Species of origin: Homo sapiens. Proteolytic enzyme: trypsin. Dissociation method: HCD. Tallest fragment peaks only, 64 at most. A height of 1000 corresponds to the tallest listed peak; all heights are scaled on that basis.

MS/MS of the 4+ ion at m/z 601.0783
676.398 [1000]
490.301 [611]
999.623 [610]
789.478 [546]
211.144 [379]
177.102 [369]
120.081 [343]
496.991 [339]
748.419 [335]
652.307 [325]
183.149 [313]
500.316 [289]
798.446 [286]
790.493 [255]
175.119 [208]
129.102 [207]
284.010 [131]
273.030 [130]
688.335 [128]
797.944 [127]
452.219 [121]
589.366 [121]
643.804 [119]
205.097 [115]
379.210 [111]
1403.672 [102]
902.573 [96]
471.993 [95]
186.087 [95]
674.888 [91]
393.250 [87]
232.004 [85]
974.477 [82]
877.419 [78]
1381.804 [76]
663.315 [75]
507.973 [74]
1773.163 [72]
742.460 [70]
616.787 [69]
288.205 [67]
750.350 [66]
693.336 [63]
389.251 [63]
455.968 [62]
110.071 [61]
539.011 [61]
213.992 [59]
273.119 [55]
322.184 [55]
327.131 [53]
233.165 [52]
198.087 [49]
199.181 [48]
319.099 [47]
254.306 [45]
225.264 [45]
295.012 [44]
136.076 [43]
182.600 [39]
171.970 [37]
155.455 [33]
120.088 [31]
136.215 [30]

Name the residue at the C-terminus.
Arginine (R).

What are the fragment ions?
175.119 y(1) +R, 288.205 y(2) +L, 389.251 y(3) +T, 490.301 y(4) +T, 589.366 y(5) +V, 676.398 y(6) +S, 789.478 y(7) +I, 902.573 y(8) +L, 999.623 y(9) +P, 500.316 y(9) 2+, 379.210 b(4), 688.335 b(7) +PPD, 452.219 b(9) 2+ +SQ, 974.477 b(10) +A, 652.307 b(14) 2+, 643.804 b(14)-NH3 2+, 693.336 b(15)-NH3 2+, 183.149 int(PL-CO), 186.087 int(GQ), 211.144 int(PL), 273.119 int(SGQ), 110.071 H immonium

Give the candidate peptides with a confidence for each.
* AGLHPPDSQASGQGVPLISVTTLR	0.99

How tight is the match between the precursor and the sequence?
The calculated value is m/z 601.0763, and the resulting error is +3.3 ppm.

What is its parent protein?
Cas scaffolding protein family member 4 (CASS4, Q9NQ75), residues 204 to 227.

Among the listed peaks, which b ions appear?
b4, b7, b9, b10 and b14.

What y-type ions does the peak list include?
y1, y2, y3, y4, y5, y6, y7, y8 and y9.